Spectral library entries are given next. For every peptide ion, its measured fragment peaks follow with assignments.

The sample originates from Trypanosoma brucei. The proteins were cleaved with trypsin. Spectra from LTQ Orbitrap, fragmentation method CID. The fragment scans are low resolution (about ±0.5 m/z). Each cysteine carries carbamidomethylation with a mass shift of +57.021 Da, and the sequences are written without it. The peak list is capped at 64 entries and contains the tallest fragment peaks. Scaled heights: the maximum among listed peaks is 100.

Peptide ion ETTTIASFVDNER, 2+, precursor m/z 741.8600
250.20(3.0)
354.10(3.8)
357.41(3.0)
364.61(4.1)
379.06(4.4)
396.99(2.9)
415.12(8.0) (b4-H2O)
418.41(6.0)
442.19(3.7)
471.69(4.7)
480.26(3.6)
484.44(4.0)
492.24(5.8)
510.25(26.0)
514.48(3.1)
515.28(3.4) (y4-H2O)
528.12(22.1) (b5-H2O)
533.28(28.8) (y4)
546.21(16.7) (b5)
574.22(3.3)
576.23(4.3) (y10²⁺)
581.23(9.3)
595.49(4.1)
599.15(9.9) (b6-H2O)
609.35(5.5)
617.22(6.4) (b6)
618.57(3.1)
628.14(10.4)
632.41(6.7) (y5)
661.21(3.3)
662.82(9.9)
668.39(3.1)
669.35(4.5)
677.39(4.2) (y12²⁺)
693.32(3.4)
698.20(6.1)
702.16(6.3)
710.01(6.9)
723.72(24.7)
732.84(12.5) (parent-H2O²⁺)
779.47(33.3) (y6)
786.75(3.3)
815.24(7.7)
832.73(3.7)
833.43(8.9) (b8-H2O)
847.19(5.5)
851.65(5.1)
866.35(53.3) (y7)
867.32(3.9) (y7+i)
889.94(3.2)
897.69(3.7)
919.39(10.3) (y8-H2O)
932.33(11.0) (b9-H2O)
937.42(100.0) (y8)
938.59(18.6) (y8+i)
950.26(5.2) (b9)
976.34(6.7)
977.52(4.6)
1038.33(5.1)
1050.47(6.4) (y9)
1065.22(6.4)
1290.54(4.9) (b12-H2O)
1291.36(7.6)
1308.47(3.2) (b12)
Probability: 99%

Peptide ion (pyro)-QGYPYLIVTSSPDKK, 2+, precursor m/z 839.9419
275.11(5.4) (y2)
323.28(4.5)
355.38(6.4)
428.35(7.7)
429.24(4.6)
442.32(5.4)
462.21(3.9)
487.27(7.8) (y4)
488.20(5.3)
489.39(4.1)
527.50(4.3)
537.47(6.2)
539.34(11.1)
547.40(4.7)
564.27(24.1) (a5)
568.99(5.5)
574.18(12.1) (y5 or b5-H2O)
587.34(6.5)
592.19(45.6) (b5)
593.26(26.2)
594.22(5.2)
608.40(8.3)
643.44(7.1)
644.65(4.0)
660.62(7.8)
661.53(19.5) (y6)
666.18(7.0)
674.67(54.7) (y12²⁺)
675.58(12.4)
677.33(12.1) (a6)
690.22(5.7)
705.25(100.0) (b6)
706.37(21.7) (b6+i)
733.59(6.2)
744.48(11.7)
749.14(4.5)
756.18(14.4) (y13²⁺)
762.50(45.6) (y7)
763.45(32.1)
791.57(4.7)
809.46(10.1)
818.34(54.8) (b7)
819.22(9.9) (b7+i)
822.29(66.4)
825.08(5.0)
861.26(8.6) (y8)
917.22(24.6) (b8)
918.29(15.0) (b8+i)
920.67(5.0)
957.71(6.6)
974.47(73.0) (y9)
975.23(15.4)
975.99(7.7)
1018.19(7.4)
1019.24(4.4)
1069.91(5.2)
1073.43(10.3)
1074.33(4.9)
1087.06(9.2)
1087.76(46.7) (y10)
1088.57(3.9)
1112.01(4.9)
1174.11(4.9)
1175.33(15.1)
Probability: 99%

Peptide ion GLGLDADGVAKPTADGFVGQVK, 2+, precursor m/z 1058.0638
356.94(9.2)
431.15(5.9) (y4)
463.06(6.5)
464.47(7.9)
530.31(7.8) (y5)
543.37(13.3)
553.06(9.7)
585.46(7.6)
611.54(8.6)
637.82(10.8)
642.49(13.6) (b7)
662.25(10.2)
717.31(9.3) (y7-NH3)
734.44(41.8) (y7)
735.47(5.6) (y7+i)
737.65(16.0) (y15²⁺)
752.76(7.3)
762.55(10.4)
775.49(6.4)
780.38(42.4) (b9-H2O)
781.45(17.3) (b9-H2O+i)
798.46(10.7) (b9)
799.60(9.8)
816.40(6.3)
821.43(8.8) (y17-H2O²⁺)
830.46(24.6) (y17²⁺)
869.47(8.2) (b10)
870.90(17.6)
888.33(18.3) (y18²⁺)
926.54(5.7)
935.57(14.0) (b20²⁺ or y19-H2O²⁺)
954.59(6.2)
972.99(24.1) (y20²⁺)
976.55(6.1)
985.12(11.2) (b21²⁺)
985.72(10.7)
997.65(20.6) (b11)
998.54(6.6) (b11+i)
1026.74(6.0)
1027.43(7.1)
1032.00(5.5)
1036.01(14.7)
1040.52(23.9)
1100.45(14.7) (y11-H2O)
1101.64(9.3) (y11-H2O+i)
1118.48(100.0) (y11)
1119.44(31.8) (y11+i)
1120.43(6.9)
1246.85(34.1) (y12)
1248.10(5.7)
1271.53(7.8)
1299.83(7.7) (y13-H2O)
1317.70(33.7) (y13)
1318.66(14.6) (y13+i)
1320.05(6.0)
1381.62(28.4) (b15)
1382.51(9.5) (b15+i)
1397.69(5.7)
1462.09(5.6)
1473.74(51.8) (y15)
1474.68(30.1) (y15+i)
1586.76(6.7)
1684.89(13.4) (b18)
1685.65(7.6)
Probability: 99%

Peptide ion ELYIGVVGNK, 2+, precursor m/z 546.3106
215.28(3.0) (a2)
247.79(2.9)
263.29(3.4)
283.10(5.4)
318.29(20.9) (y3)
343.74(4.6)
378.06(4.2)
388.24(7.0) (b3-H2O)
406.35(4.2) (b3)
416.68(6.3)
417.37(53.3) (y4)
418.36(3.0) (y4+i)
425.29(17.7) (y8²⁺)
432.11(7.4)
440.09(2.7)
440.80(3.0)
453.16(5.8)
466.08(2.7)
467.47(6.0)
472.83(4.7)
473.51(8.4)
474.42(3.2)
478.93(2.9)
480.63(4.2)
484.72(3.6)
499.61(5.9)
501.14(46.2)
502.16(4.1)
504.90(2.9)
507.58(3.5)
511.20(4.1)
512.23(3.2)
516.05(2.8)
519.34(9.1) (b4)
520.89(6.6)
521.93(5.8)
523.02(8.2)
524.27(11.6)
525.07(17.9)
528.07(38.5)
529.09(23.4)
531.70(5.6)
535.55(3.4)
537.02(5.8)
537.86(6.1)
558.16(7.1)
573.31(100.0) (y6)
574.36(15.2) (y6+i)
610.40(3.1)
629.47(2.7)
652.45(3.8)
655.82(4.1)
657.19(38.5)
671.36(2.7)
675.36(4.4) (b6)
686.49(12.2) (y7)
691.02(5.4)
710.98(3.4)
756.32(19.8)
757.31(3.7)
774.30(4.3)
841.53(3.5)
842.33(4.1)
849.55(17.7) (y8)
Probability: 99%

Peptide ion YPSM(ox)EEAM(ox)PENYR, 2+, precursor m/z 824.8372
261.11(1.8) (b2)
338.16(1.7) (y2)
375.09(1.5)
452.30(3.4) (y3)
461.04(1.4)
475.48(3.5)
493.35(1.5)
496.13(2.1)
515.41(1.5)
568.31(2.0)
575.63(1.7)
576.99(2.2)
578.82(2.0)
581.23(3.3) (y4)
595.41(2.7)
599.02(2.5)
651.41(3.5) (y10²⁺)
668.80(2.4)
672.44(1.9)
674.17(1.6)
678.35(22.1) (y5)
679.38(9.3) (y5+i)
687.60(2.3)
695.04(1.7)
704.10(1.9)
711.95(4.5)
743.65(15.5) (y12²⁺)
744.48(2.0)
755.71(5.1)
760.68(9.9)
761.48(11.4)
772.06(2.5)
775.80(3.2)
781.08(2.1)
782.06(2.3)
783.89(3.3)
785.25(3.6)
787.18(1.6)
788.47(1.6)
793.08(100.0)
794.21(4.0)
797.27(3.2)
799.11(2.4)
800.88(6.4)
806.77(7.8)
807.57(6.3)
896.32(5.0) (y7)
900.50(1.7)
907.51(8.8)
936.21(1.6)
943.23(2.4) (a8)
953.27(3.9) (b8-H2O)
971.11(4.4)
989.43(1.4)
997.28(2.0)
1003.43(2.1)
1025.42(15.0) (y8)
1090.66(2.8)
1155.91(4.9)
1174.39(2.8)
1324.00(2.3)
1389.56(4.5)
1413.49(1.5)
1474.46(1.9)
Probability: 99%